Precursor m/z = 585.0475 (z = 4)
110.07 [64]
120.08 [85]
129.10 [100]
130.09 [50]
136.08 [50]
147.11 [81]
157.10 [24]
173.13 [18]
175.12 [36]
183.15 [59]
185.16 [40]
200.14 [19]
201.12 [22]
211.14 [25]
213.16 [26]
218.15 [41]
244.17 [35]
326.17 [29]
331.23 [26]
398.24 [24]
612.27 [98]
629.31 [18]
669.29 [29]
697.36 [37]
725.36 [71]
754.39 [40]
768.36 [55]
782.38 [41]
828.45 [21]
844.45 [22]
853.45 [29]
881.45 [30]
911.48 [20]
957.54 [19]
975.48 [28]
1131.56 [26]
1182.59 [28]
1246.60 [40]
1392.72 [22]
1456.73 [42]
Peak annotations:
y1	147.11
y2	218.15
y3	331.23
y7	828.45
y8	975.48
y10	1131.56
y11	1246.60
y13	1456.73
b2	157.10
b8	768.36
b9	881.45
y1-NH3	130.09
y2-H2O	200.14
y2-NH3	201.12
y8-CH4SO	911.48
y11-CH4SO	1182.59
y13-CH4SO	1392.72
a2	129.10
a9	853.45
IP-CO internal	183.15
VL-CO internal	185.16
IP internal	211.14
VL internal	213.16
PLD internal	326.17
PGGRDE internal	612.27
H immonium	110.07
Candidate: VGPGGRDEIPLDGVM[+15.9949]C[+57.0215]HTVLAK
ID confidence: fairly high
Alternatives: -
PTMs: oxidation on M15 and carbamidomethylation on C16 | Molecular formula: C99H165N29O32S2 | Theoretical neutral mass: 2336.1617 Da | Bond coverage: 10 of 21 | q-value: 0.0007 | Stretches of unproven order: V1-G2, P3-E8, P10-L11, G13-V14, C16-V19

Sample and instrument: The study's record names Spodoptera frugiperda and Trichoplusia ni. The sample: strain: Sf21; material: cells; extract: tryptic peptides, high pH reversed-phase prefractionated; method: MaxQuant Andromeda peak list, HCD FTMS. Proteins were digested with trypsin. Multiply charged fragments may be listed at their singly charged m/z, since the data were charge-deconvoluted.